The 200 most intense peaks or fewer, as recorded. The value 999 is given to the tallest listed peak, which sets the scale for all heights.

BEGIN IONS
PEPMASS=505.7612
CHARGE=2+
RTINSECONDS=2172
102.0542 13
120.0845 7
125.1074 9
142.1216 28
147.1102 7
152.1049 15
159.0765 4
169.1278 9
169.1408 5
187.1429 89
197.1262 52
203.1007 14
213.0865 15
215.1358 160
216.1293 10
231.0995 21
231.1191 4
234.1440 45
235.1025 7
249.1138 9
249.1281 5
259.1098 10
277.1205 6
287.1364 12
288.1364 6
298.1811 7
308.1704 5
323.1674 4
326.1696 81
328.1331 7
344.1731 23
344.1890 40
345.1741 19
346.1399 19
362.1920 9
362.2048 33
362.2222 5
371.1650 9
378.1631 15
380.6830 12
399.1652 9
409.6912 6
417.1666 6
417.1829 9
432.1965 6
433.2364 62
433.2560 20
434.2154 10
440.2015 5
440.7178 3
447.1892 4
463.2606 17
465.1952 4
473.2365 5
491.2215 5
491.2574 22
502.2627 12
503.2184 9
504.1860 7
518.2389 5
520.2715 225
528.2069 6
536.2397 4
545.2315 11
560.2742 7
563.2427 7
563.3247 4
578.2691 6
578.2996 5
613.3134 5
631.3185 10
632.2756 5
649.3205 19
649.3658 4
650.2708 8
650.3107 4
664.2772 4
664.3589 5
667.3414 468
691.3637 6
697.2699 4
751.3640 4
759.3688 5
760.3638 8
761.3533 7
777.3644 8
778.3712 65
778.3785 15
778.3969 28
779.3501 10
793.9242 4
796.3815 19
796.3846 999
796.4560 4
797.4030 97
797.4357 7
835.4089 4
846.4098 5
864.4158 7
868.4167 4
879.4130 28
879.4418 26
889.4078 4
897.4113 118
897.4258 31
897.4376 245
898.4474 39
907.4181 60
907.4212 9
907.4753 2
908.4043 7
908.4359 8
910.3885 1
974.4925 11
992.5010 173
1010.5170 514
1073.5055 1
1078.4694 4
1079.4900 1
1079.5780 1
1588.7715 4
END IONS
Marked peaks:
- 147.1102: y1
- 234.1440: y2
- 362.2048: y3
- 433.2364: y4
- 520.2715: y5
- 667.3414: y6
- 796.3846: y7
- 897.4258: y8
- 215.1358: b2
- 491.2574: b4
- 649.3205: b6
- 777.3644: b7
- 864.4158: b8
- 344.1890: y3-H2O
- 502.2627: y5-H2O
- 650.3107: y6-NH3
- 778.3712: y7-H2O
- 779.3501: y7-NH3
- 879.4130: y8-H2O
- 197.1262: b2-H2O
- 326.1696: b3-H2O
- 473.2365: b4-H2O
- 560.2742: b5-H2O
- 631.3185: b6-H2O
- 759.3688: b7-H2O
- 760.3638: b7-NH3
- 846.4098: b8-H2O
- 187.1429: a2
- 1010.5170: prec
- 159.0765: internal-SA
- 203.1007: internal-TE-CO
- 213.0865: internal-TE-H2O
- 231.0995: internal-TE
- 259.1098: internal-EF-H2O
- 277.1205: internal-EF
- 287.1364: internal-SAQ
- 378.1631: internal-TEF
- 465.1952: internal-TEFS
- 102.0542: E immonium
Likeliest peptide: LTEFSAQSK, probability 0.99
Chemical formula: C44H71N11O16 | Error: -0.2 ppm | Cleavages seen: 8 of 8 | Source protein: Uncharacterized protein (D915_004302, A0A4E0RF41) | Location: 83-91 | Neutral mass: 1009.508 Da | Order not shown by the fragments: none

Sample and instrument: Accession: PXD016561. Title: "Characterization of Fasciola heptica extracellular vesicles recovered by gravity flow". The sample analysed here came from Fasciola hepatica. The sample: material: extracellular vesicles from excretory-secretory products; time: adult stage, 5 h culture; extract: gravity flow dialysis isolation. Protease: trypsin.